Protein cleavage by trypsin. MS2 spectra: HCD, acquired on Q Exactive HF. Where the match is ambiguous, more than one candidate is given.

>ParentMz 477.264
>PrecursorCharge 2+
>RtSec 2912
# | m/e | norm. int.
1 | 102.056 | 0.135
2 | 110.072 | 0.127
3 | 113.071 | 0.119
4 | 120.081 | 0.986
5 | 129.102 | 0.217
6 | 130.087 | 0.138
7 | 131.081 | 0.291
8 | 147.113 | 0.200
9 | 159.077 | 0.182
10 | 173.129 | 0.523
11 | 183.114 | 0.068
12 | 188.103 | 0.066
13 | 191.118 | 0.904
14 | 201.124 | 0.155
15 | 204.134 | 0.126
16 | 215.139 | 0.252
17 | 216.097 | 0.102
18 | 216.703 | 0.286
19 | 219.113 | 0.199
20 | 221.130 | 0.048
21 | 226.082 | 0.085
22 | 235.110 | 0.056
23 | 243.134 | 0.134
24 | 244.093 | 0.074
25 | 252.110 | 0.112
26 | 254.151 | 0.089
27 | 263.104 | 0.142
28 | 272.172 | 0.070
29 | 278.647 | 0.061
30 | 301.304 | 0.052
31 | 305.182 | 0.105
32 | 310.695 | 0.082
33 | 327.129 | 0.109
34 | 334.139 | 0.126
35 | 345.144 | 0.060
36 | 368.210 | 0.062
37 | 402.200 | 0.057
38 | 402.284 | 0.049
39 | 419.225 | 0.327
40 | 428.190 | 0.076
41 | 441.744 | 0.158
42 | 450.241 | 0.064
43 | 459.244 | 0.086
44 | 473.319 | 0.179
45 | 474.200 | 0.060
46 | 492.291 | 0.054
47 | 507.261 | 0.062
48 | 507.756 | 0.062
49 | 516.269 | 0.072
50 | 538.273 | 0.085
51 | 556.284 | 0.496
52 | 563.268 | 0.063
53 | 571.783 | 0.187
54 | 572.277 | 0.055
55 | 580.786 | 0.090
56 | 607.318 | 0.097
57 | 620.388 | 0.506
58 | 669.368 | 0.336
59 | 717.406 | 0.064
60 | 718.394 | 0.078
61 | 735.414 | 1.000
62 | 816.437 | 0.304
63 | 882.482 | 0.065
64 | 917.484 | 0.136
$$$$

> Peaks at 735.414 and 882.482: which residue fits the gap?
The peaks are 147.068 apart, matching phenylalanine (F) with residue mass 147.068.

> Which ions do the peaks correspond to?
y1 +K = 147.113 | y3 +RV = 402.284 | y4 +A = 473.319 | y5 +F = 620.388 | y5 2+ = 310.695 | y6 +D = 735.414 | y6 2+ = 368.210 | y7 +F = 882.482 | y7 2+ = 441.744 | b2 +AF = 219.113 | b3 +D = 334.139 | y1-H2O = 129.102 | y1-NH3 = 130.087 | y6-H2O = 717.406 | y6-NH3 = 718.394 | a2 = 191.118 | FD internal = 263.104 | Imm-F = 120.081

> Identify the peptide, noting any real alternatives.
AFDFARVK
Conf.: 0.99